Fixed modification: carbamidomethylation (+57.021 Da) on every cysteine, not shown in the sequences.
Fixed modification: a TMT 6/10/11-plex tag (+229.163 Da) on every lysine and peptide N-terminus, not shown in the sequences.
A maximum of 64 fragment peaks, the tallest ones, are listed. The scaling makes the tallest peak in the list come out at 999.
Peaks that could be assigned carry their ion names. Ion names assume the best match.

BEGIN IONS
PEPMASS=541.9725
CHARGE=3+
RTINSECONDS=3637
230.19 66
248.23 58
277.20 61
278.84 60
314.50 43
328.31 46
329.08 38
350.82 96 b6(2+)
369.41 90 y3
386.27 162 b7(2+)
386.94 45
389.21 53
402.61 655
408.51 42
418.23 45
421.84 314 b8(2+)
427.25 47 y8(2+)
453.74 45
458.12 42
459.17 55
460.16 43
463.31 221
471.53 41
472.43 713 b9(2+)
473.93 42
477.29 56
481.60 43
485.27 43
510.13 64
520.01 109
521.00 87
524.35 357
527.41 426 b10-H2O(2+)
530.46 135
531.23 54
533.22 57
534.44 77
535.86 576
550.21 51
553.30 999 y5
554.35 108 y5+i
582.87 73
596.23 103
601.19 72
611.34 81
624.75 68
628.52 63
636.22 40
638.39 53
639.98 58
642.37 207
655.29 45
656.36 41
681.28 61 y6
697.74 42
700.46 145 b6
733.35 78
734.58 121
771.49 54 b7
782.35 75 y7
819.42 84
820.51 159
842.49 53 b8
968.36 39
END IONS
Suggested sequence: ATAAGVAATQPSPPR [99%]
Modified residues: only the fixed ones | Chemical formula: C67[13C]4H119N20[15N]O22 | Monoisotopic mass: 1622.8943 Da | Error: +0.8 ppm | Source protein: Autophagy-related protein 18 (PAPYR_7472, A0ABQ8UK71) | Protein positions: 200-214 | Species: Paratrimastix pyriformis | Specificity: one end was not made by the enzyme

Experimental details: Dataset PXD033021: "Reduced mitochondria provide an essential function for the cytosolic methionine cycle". The analysed material came from Paratrimastix pyriformis. Sample conditions: material: cells; tmt channels: differential centrifugation subcellular fractions (LOPIT). Proteins were proteolysed with trypsin. These are CID spectra acquired on Orbitrap Fusion. MS2 resolution: low (0.5 m/z tolerance).